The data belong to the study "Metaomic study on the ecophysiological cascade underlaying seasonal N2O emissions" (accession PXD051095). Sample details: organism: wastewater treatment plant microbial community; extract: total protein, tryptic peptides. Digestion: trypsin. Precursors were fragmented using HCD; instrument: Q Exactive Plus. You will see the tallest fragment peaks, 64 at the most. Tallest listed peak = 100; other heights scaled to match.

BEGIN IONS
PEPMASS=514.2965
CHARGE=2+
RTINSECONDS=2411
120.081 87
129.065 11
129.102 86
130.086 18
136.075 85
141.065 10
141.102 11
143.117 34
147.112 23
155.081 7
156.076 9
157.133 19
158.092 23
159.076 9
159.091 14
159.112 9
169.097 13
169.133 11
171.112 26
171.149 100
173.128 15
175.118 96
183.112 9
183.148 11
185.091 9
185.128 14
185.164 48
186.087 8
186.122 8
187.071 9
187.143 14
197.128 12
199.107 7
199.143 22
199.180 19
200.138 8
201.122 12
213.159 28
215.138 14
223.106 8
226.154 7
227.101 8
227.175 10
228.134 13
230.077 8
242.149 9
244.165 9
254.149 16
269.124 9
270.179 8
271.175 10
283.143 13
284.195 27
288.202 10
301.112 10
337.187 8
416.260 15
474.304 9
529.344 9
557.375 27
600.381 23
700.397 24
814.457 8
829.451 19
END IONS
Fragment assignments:
  175.118 y1 +R
  288.202 y2 +L
  416.260 y4 +GA
  529.344 y5 +L
  600.381 y6 +A
  829.451 y8 +ND
  199.143 b2 +VV
  158.092 y1-NH3
  271.175 y2-NH3
  171.149 a2
  242.149 internal-ALG
  301.112 internal-NDA
Interpretation: VVNDALGALR
Est. probability: 99%
PTMs: none
Chemical formula: C44H78N14O14
Precursor error: -3.6 ppm
Intensity explained: 27%
Bond coverage: 6 of 9
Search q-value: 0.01
Measured neutral mass: 1026.578 Da
Order not shown by the fragments: N3-D4, G7-A8